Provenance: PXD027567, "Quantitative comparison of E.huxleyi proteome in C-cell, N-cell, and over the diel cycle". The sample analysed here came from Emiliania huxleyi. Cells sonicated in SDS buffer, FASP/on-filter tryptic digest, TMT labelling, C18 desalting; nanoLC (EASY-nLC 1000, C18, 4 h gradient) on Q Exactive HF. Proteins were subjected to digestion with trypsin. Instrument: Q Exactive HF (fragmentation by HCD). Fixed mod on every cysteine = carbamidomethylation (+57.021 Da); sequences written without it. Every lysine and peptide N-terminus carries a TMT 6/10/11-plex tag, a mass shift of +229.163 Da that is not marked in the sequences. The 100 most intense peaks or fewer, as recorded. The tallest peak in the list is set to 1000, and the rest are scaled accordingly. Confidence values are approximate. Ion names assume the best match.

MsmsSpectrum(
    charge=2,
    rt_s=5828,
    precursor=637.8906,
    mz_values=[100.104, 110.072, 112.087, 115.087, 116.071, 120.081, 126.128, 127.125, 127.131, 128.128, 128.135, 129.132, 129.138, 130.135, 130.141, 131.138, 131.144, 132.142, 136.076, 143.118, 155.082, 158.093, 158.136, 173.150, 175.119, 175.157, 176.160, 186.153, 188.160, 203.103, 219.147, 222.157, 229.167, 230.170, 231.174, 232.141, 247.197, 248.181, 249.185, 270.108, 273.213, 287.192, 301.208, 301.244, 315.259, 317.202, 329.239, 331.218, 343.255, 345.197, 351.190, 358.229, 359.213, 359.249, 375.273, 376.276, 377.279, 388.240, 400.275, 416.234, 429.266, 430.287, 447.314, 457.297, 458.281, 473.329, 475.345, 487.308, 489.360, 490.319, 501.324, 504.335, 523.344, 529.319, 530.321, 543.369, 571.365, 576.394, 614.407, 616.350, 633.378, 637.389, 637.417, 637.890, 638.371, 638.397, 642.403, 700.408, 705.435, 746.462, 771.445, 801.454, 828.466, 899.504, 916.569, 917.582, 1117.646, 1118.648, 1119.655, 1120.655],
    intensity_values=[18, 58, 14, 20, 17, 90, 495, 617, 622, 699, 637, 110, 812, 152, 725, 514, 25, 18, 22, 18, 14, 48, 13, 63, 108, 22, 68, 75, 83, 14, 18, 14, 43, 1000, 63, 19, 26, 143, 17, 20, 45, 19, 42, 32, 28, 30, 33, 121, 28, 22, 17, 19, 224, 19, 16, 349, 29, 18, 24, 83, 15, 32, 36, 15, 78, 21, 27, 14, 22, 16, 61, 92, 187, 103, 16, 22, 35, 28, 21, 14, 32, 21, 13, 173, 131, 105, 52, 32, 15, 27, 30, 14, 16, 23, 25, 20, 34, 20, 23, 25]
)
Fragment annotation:
  376.276 y1 +K
  447.314 y2 +A
  504.335 y3 +G
  633.378 y4 +E
  746.462 y5 +L
  916.569 y7 +GL
  359.213 b1 +E
  416.234 b2 +G
  529.319 b3 +L
  642.403 b4 +L
  771.445 b5 +E
  828.466 b6 +G
  899.504 b7 +A
  359.249 y1-NH3
  430.287 y2-NH3
  487.308 y3-NH3
  616.350 y4-NH3
  331.218 a1
  388.240 a2
  501.324 a3
  614.407 a4
  637.890 prec++
  230.170 tag ion
  126.128 reporter ion
  127.125 reporter ion
  127.131 reporter ion
  128.128 reporter ion
  128.135 reporter ion
  129.132 reporter ion
  129.138 reporter ion
  130.135 reporter ion
  130.141 reporter ion
  131.138 reporter ion
  131.144 reporter ion
  132.142 reporter ion 13C
  231.174 tag ion 13C
  377.279 y1 13C
  530.321 b3 13C
  638.397 prec++ 13C
Candidate peptides:
  EGLLEGAK	99%
Modified residues: only the fixed ones; Theoretical neutral mass: 1273.7647 Da; Error: +1.5 ppm; Share of listed intensity explained: 79%; Backbone bonds with an ion: 7 of 7; Protein's organism: Emiliania huxleyi; Residues the ladder does not order: none